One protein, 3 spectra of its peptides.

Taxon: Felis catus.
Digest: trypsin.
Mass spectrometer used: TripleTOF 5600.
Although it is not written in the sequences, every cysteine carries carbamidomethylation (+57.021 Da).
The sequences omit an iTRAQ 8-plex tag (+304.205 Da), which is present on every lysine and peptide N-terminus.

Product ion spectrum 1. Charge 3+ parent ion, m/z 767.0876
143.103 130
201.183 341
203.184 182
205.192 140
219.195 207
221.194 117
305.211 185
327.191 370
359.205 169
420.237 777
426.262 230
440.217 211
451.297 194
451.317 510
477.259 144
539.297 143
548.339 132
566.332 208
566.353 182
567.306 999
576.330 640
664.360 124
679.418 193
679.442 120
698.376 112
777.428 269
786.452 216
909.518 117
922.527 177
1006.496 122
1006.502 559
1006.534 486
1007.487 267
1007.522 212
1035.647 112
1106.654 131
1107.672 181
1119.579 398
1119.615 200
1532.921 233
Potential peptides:
1) DFPLNDLLSATELDK | almost certain
Identified fragments: 305.21 is cleaved tag; 420.24 is b1; 451.32 is y1; 548.34 is y2-H2O; 566.35 is y2; 567.31 is b2; 664.36 is b3; 679.42 is y3; 909.52 is y5; 1006.50 is b6; 1119.62 is b7

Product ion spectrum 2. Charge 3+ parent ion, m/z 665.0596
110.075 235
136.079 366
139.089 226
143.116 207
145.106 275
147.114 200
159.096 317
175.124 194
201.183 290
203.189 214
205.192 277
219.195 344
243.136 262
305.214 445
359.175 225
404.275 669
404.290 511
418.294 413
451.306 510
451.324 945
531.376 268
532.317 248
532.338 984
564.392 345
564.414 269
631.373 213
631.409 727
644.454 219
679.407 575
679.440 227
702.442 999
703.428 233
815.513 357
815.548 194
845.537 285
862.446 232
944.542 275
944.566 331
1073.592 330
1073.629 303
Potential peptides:
1) VQVALEELQDLK | almost certain
Identified fragments: 305.21 is cleaved tag; 404.28 is b1; 451.32 is y1; 532.34 is b2; 564.39 is y2; 631.41 is b3; 679.44 is y3; 702.44 is b4; 944.57 is b6; 1073.63 is b7

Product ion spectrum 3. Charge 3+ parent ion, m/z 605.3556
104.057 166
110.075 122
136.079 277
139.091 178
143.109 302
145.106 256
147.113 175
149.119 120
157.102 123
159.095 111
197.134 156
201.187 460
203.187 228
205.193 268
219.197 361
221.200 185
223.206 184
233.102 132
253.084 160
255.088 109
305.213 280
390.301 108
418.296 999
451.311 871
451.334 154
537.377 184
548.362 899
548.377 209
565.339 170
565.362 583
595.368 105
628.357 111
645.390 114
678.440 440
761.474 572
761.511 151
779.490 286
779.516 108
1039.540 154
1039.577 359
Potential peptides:
1) LFLTMEINPK | almost certain
Identified fragments: 305.21 is cleaved tag; 390.30 is a1; 418.30 is b1; 451.31 is y1; 537.38 is a2; 548.38 is y2; 565.36 is b2; 645.39 is y3-NH3; 678.44 is b3; 761.47 is b4-H2O; 779.49 is b4; 1039.58 is b6

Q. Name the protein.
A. AAA+ ATPase domain-containing protein (DYNC1H1, A0ABI7XU61).